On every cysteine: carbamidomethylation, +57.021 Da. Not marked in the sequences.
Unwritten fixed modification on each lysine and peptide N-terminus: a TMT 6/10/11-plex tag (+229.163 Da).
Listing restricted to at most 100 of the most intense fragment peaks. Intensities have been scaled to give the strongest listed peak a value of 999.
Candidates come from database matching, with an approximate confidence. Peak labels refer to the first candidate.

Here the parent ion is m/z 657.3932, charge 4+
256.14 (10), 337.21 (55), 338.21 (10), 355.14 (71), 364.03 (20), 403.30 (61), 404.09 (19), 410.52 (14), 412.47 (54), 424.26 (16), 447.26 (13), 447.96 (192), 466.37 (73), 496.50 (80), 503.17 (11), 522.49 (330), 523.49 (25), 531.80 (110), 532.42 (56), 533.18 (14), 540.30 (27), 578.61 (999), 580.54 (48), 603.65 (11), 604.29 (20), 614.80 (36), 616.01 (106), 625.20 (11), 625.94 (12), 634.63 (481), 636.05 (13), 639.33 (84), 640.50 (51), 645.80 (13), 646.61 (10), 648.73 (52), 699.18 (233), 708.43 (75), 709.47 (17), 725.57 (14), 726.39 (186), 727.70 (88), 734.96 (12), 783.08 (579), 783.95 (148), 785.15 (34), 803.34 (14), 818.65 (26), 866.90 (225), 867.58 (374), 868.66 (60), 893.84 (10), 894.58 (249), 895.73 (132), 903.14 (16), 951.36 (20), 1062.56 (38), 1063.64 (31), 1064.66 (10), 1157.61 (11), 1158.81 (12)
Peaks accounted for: y7++ (614.80); y9++ (699.18); y11++ (783.08); y11+++ (522.49); y12++ (818.65); y13++ (866.90); y13+++ (578.61); y15++ (951.36); y15+++ (634.63); b4+ (540.30); b5+ (639.33); b6+ (726.39); b8+ (894.58); b8++ (447.96); b9++ (496.50); b10+ (1062.56); b10++ (531.80); b11++ (580.54); b12++ (616.01); b6-H2O+ (708.43); b6-H2O+ iso1 (709.47); b8+ iso1 (895.73); b10+ iso1 (1063.64)
Interpretation: AAPAVSPAPAPAPAPATPEKK, 90%
Modifications: only the fixed ones; Chemical formula: C112[13C]12H203N26[15N]3O32; Calculated mass: 2625.5463 Da; Precursor error: -1.0 ppm; From protein: Nucleolar GTP-binding protein 2 (PAPYR_4925, A0ABQ8UL22); Protein positions: 834-854; Residues the ladder does not order: A1-A4, P7-A8, P13-A14, P15-K21

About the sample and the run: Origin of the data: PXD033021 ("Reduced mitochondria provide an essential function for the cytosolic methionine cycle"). Sample species: Paratrimastix pyriformis. Conditions of this sample: material: cells; tmt channels: differential centrifugation subcellular fractions (LOPIT). Peptides were generated by digestion with trypsin. These are CID spectra acquired on Orbitrap Fusion. Fragment masses are of low resolution, good to about 0.5 m/z.